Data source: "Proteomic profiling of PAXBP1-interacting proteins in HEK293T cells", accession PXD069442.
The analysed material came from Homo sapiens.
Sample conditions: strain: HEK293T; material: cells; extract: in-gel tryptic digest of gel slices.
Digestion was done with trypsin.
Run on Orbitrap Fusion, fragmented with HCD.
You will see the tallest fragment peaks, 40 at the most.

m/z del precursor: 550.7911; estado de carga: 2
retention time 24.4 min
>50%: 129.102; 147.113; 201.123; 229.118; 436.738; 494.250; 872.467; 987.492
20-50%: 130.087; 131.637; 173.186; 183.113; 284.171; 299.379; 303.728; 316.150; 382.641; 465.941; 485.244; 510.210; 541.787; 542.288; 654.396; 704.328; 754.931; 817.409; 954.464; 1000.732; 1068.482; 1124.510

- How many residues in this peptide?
  Its length is 9 residues.

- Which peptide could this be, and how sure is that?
  * LDSMKELHK 99%

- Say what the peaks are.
  129.102	y1-18
130.087	y1-17
147.113	y1
201.123	a2
229.118	b2
284.171	y2
316.150	b3
436.738	y7^2
485.244	y8-18^2
494.250	y8^2
541.787	parent-18^2
654.396	y5
704.328	b6
817.409	b7
872.467	y7
954.464	b8
987.492	y8

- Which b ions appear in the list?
  b2, b3, b6, b7 and b8.

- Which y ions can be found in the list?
  y1, y2, y5, y7 and y8.

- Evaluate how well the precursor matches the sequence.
  Taking 550.7921 as the calculated m/z, the error equals -1.8 ppm.